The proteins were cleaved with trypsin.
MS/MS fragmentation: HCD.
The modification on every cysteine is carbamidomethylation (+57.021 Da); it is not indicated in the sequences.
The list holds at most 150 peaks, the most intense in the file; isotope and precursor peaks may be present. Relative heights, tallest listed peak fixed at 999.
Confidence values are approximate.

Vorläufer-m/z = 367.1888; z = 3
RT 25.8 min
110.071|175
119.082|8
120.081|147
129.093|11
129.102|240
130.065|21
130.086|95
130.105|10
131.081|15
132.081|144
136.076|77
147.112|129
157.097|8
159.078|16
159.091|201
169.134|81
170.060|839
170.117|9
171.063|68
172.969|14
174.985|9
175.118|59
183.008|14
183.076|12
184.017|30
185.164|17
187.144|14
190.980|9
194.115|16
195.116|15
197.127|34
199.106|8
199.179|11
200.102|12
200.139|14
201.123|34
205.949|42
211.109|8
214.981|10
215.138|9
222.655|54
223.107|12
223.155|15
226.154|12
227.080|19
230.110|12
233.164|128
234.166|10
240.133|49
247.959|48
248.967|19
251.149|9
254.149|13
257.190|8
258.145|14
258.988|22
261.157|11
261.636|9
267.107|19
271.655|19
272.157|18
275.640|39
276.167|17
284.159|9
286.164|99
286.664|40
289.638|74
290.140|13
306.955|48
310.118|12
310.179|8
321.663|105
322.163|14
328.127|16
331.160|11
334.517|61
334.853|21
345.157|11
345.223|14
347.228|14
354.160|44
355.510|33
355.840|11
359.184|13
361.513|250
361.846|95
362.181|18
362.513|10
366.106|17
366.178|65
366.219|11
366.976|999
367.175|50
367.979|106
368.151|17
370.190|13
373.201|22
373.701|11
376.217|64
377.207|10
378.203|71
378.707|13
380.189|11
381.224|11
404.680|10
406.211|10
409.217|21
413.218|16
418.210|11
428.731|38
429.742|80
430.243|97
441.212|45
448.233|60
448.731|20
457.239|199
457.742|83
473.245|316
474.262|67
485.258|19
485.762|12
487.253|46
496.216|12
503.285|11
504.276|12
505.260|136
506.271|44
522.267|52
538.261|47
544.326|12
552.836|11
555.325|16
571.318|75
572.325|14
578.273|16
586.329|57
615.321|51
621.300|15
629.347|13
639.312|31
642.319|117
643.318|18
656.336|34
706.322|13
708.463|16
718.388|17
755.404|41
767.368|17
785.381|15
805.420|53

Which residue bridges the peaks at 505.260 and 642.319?
Between the peaks lies a gap of 137.059, matching histidine (H), for which the residue mass is 137.059.

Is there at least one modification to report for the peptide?
Modifications to report: none.

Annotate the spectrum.
- 147.112: y1 +K
- 376.217: y3 +TQ
- 505.260: y4 +E
- 642.319: y5 +H
- 321.663: y5^2+
- 755.404: y6 +L
- 378.203: y6^2+
- 428.731: y7^2+ +T
- 457.239: y8^2+ +G
- 345.157: b3 +WGT
- 129.102: y1-18
- 130.086: y1-17
- 258.145: y2-17
- 487.253: y4-18
- 448.233: y8-18^2+
- 706.322: b6-18
- 361.513: precursor-17^3+
- 362.181: LHE-18 internal
- 380.189: LHE internal
- 409.217: GTLH internal
- 496.216: HETQ internal
- 110.071: H immonium
- 159.091: W immonium
- 130.105: y1-18 13C
- 322.163: y5^2+ 13C
- 361.846: precursor-17^3+ 13C
- 378.707: y6^2+ 13C
- 448.731: y8-18^2+ 13C
- 457.742: y8^2+ 13C
- 643.318: y5 13C

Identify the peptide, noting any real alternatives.
WGTLHETQK [99%]

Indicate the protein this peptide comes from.
Inositol 1,4,5-trisphosphate receptor-interacting protein-like 1 (ITPRIPL1, Q6GPH6), residues 226 to 234.